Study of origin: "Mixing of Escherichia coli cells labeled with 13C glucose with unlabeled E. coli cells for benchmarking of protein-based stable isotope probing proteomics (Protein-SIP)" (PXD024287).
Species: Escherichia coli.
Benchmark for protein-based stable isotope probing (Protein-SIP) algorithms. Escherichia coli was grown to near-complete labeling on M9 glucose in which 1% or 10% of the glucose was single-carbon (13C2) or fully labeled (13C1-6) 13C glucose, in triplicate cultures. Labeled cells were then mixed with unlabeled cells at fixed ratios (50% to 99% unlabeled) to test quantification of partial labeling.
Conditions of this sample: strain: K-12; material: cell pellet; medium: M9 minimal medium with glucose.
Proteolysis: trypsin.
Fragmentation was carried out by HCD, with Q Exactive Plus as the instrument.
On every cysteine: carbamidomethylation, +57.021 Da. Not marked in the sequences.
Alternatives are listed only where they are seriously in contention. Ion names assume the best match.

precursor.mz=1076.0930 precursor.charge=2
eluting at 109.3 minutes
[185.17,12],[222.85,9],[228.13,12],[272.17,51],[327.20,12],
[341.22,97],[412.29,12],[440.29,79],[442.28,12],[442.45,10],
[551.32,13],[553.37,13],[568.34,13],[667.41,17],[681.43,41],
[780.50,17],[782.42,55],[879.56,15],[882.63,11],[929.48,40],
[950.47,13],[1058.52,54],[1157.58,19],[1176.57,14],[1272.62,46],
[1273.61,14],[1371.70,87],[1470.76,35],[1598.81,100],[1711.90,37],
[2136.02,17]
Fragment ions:
  272.17 y2
  442.28 y4
  782.42 y7
  929.48 y8
  1058.52 y9
  1157.58 y10
  1272.62 y11
  1371.70 y12
  1470.76 y13
  1598.81 y15
  1711.90 y16
  341.22 b3
  440.29 b4
  553.37 b5
  681.43 b7
  780.50 b8
  879.56 b9
  185.17 a2
  412.29 a4
  228.13 VQ internal
  327.20 VQV internal
Proposed peptides:
1) IVQVIGAVVDVEFPQDAVPR (very high)
Modified residues: none
Formula: C98H159N25O29
Calculated monoisotopic mass: 2150.1736 Da
Cleavages seen: 12 of 19
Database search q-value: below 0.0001
Protein: ATP synthase subunit beta (atpD, P0ABB6)